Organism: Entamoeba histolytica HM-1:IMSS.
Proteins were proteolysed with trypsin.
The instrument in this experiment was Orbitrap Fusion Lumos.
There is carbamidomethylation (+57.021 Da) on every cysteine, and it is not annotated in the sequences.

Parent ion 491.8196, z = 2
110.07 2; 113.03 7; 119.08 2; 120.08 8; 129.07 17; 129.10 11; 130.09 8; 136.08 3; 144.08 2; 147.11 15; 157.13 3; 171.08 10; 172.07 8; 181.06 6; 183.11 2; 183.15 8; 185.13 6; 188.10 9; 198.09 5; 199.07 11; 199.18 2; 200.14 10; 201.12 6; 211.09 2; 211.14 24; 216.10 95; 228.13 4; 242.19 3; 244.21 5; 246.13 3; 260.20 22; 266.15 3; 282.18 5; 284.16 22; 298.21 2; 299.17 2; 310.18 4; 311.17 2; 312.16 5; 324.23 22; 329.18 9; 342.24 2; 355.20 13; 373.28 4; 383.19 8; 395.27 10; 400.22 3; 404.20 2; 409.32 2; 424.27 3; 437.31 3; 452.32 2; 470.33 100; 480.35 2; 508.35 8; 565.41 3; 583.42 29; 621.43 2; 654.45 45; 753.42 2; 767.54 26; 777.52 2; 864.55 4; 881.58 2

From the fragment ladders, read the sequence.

Precursor (2+) at m/z 491.8196: neutral mass 981.625 Da.

y ladder, read from the C-terminal end, beginning with water plus a proton (19.018):
y1 147.11: +128.09 = K
y2 260.20: +113.09 = L/I
y3 373.28: +113.08 = L/I
y4 470.33: +97.05 = P
y5 583.42: +113.09 = L/I
y6 654.45: +71.03 = A
y7 767.54: +113.09 = L/I
y8 881.58: +114.04 = N
What remains between the final y ion and the whole peptide (MH+)? 101.05 = T

b series, reading in from the N-terminus, initial value a proton (1.007):
b2 216.10: +215.09 = a gap, perhaps N + T, or Q + S
b3 329.18: +113.08 = L/I
b4 400.22: +71.04 = A

The match is the peptide TNIAIPLLK. Its calculated mass is 981.622 Da. Note that the steps do not separate L from I.

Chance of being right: 99%
Ions assigned: 129.10 y1-18, 130.09 y1-17, 147.11 y1, 157.13 internal IA-28, 183.15 internal IP-28, 185.13 internal IA, 188.10 a2, 198.09 b2-18, 199.07 b2-17, 200.14 internal NI-28, 211.14 internal IP, 216.10 b2, 228.13 internal NI, 242.19 y2-18, 260.20 y2, 282.18 internal AIP, 298.21 internal IAI, 299.17 internal NIA, 311.17 b3-18, 312.16 b3-17, 324.23 internal IPL, 329.18 b3, 373.28 y3, 383.19 b4-17, 395.27 internal IAIP, 400.22 b4, 437.31 internal IPLL, 452.32 y4-18, 470.33 y4, 583.42 y5, 654.45 y6, 767.54 y7, 864.55 y8-17, 881.58 y8